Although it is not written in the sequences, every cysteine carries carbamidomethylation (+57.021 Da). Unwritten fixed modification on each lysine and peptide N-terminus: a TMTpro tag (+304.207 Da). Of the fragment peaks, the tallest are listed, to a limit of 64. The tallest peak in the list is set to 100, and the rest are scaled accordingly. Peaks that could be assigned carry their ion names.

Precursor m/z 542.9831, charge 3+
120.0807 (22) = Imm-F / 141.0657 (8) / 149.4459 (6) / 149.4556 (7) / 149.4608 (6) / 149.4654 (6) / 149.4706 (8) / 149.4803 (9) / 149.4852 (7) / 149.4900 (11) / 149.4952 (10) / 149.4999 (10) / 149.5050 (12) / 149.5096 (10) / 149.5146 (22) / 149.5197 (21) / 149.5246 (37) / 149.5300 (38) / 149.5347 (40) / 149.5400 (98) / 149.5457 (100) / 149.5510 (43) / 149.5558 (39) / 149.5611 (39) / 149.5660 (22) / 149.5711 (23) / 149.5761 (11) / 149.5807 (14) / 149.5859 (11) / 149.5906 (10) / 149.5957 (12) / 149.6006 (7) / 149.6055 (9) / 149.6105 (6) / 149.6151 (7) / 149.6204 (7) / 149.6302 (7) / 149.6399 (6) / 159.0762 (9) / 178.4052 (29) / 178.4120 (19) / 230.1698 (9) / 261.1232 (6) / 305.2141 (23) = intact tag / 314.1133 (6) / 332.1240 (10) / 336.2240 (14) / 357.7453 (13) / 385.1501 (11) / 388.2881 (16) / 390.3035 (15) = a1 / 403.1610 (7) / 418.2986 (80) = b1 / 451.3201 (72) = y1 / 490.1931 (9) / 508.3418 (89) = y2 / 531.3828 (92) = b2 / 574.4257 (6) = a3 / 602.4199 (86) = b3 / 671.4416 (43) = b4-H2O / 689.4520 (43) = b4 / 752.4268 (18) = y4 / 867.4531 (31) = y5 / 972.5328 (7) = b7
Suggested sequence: LLASADD[Dehydrated]FGK
Estimated probability: 80%
Competing matches: LLASAD[Dehydrated]DFGK [5%]
Measured neutral mass: 1625.927 Da

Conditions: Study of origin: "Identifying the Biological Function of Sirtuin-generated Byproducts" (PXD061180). Taxon: Homo sapiens. Sample details: strain: HCT116; material: cell lysate; extract: soluble fraction after 48-58 °C heat gradient; multiplexed treatments: water control, O-acetyl-ADP-ribose, ADP-ribose, nicotinamide, NAD, AMP (1 mM each). The digest was prepared with trypsin. Instrument used: Orbitrap Fusion Lumos. Fragmentation used: HCD.